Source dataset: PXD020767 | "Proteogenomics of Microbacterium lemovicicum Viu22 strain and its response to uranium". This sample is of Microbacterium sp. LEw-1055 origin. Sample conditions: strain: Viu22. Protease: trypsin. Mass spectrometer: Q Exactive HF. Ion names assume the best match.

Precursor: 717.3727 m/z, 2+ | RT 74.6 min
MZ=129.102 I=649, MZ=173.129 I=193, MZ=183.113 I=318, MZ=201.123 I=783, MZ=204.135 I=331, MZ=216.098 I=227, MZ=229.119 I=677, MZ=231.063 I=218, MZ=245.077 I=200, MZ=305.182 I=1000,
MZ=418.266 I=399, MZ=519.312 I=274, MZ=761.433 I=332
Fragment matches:
| m/z | ion |
|---|---|
| 204.135 | y2 +GK |
| 305.182 | y3 +T |
| 418.266 | y4 +L |
| 519.312 | y5 +T |
| 761.433 | y7 +EL |
| 229.119 | b2 +ID |
| 129.102 | y1-H2O |
| 201.123 | a2 |
| 231.063 | int(DD) |
| 245.077 | int(DE) |
Best match: IDDETVELTLTGK
Probability correct: 99%
Competing matches: none close
Modifications: none
Molecular formula: C61H104N14O25
Theoretical neutral mass: 1432.7297 Da
Residues the ladder does not order: I1-D2, D3-V6, E7-L8, G12-K13